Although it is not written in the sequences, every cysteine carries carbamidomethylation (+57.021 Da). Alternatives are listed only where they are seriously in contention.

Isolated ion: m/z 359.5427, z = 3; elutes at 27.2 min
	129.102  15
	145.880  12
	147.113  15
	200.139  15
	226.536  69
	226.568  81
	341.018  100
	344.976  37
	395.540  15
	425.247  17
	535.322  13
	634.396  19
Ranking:
* NLTNVM[Oxidation]IKK | 0.99
PTMs: oxidation on M6; Chemical formula: C46H85N13O14S; Calculated mass: 1075.6060 Da; Matched intensity: 23%; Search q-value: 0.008; Species: Fervidobacterium pennivorans; Measured neutral mass: 1075.606 Da; Order taken from the database: N1-L2, T3-N4, M6-K8
Assigned peaks:
129.102  y(1)-H2O
147.113  y(1)
200.139  a(2)
425.247  y(7)++
535.322  y(4)
634.396  y(5)

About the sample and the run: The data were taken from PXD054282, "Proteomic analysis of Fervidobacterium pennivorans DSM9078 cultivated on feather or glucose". The sample derives from Fervidobacterium pennivorans DSM 9078. Enzyme used for proteolysis: trypsin. Acquisition was done on Orbitrap Exploris 480.